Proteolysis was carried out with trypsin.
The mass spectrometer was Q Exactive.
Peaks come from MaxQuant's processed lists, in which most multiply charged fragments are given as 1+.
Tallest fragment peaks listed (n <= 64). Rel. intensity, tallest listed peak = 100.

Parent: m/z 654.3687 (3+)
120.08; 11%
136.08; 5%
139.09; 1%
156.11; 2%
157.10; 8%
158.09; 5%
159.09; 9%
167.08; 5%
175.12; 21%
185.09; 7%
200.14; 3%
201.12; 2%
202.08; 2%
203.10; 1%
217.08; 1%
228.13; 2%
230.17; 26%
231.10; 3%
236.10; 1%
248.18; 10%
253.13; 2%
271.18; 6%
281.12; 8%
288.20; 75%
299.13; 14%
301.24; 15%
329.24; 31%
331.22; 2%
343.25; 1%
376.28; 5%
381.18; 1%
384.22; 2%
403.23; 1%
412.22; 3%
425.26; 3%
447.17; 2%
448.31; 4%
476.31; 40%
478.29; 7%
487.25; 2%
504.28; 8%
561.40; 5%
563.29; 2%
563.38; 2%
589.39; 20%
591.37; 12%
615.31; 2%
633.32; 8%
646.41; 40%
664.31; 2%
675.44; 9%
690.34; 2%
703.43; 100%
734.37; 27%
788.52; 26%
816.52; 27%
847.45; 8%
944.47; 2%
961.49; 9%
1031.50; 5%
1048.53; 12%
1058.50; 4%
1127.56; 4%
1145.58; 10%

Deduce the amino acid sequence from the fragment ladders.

From precursor m/z 654.3687 and charge 3+, the neutral mass comes to 1960.084 Da.

y series read C-terminus first; origin at water plus a proton (19.018):
y1 175.12: +156.10 = R
y2 288.20: +113.08 = L/I
y3 403.23: +115.03 = D
y4 504.28: +101.05 = T
y5 633.32: +129.04 = E
y6 734.37: +101.05 = T
y7 847.45: +113.08 = L/I
y8 961.49: +114.04 = N
y9 1048.53: +87.04 = S
y10 1145.58: +97.05 = P
From the last y ion to the intact peptide (MH+): 815.51 = an open gap

b ladder, starting at 1.007 for a proton, read from the N-terminus:
b1 329.24: +328.23 = V with the terminal +229.16
b2 476.31: +147.07 = F
b3 589.39: +113.08 = L/I
b4 646.41: +57.02 = G
b5 703.43: +57.02 = G
b6 816.52: +113.09 = L/I

The spectrum matches [+229.1629]-VFLGGLPSNLTETDLR, whose calculated mass is 1960.083 Da. Caveat: nothing in these steps tells L from I.

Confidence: very strong, 99%
Annotation:
- 175.12: y(1)
- 288.20: y(2)
- 403.23: y(3)
- 504.28: y(4)
- 633.32: y(5)
- 734.37: y(6)
- 847.45: y(7)
- 961.49: y(8)
- 1048.53: y(9)
- 1145.58: y(10)
- 329.24: b(1)
- 476.31: b(2)
- 589.39: b(3)
- 646.41: b(4)
- 703.43: b(5)
- 816.52: b(6)
- 158.09: y(1)-17
- 271.18: y(2)-17
- 487.25: y(4)-17
- 615.31: y(5)-18
- 944.47: y(8)-17
- 1031.50: y(9)-17
- 1127.56: y(10)-18
- 301.24: a(1)
- 448.31: a(2)
- 561.40: a(3)
- 675.44: a(5)
- 788.52: a(6)
- 157.10: int. PS-28
- 167.08: int. PS-18
- 185.09: int. PS
- 200.14: int. NL-28
- 202.08: int. SN
- 203.10: int. TE-28
- 217.08: int. TD
- 228.13: int. NL
- 231.10: int. TE
- 281.12: int. PSN-18
- 299.13: int. PSN
- 412.22: int. LPSN
- 447.17: int. TETD
- 120.08: immonium F
- 230.17: intact tag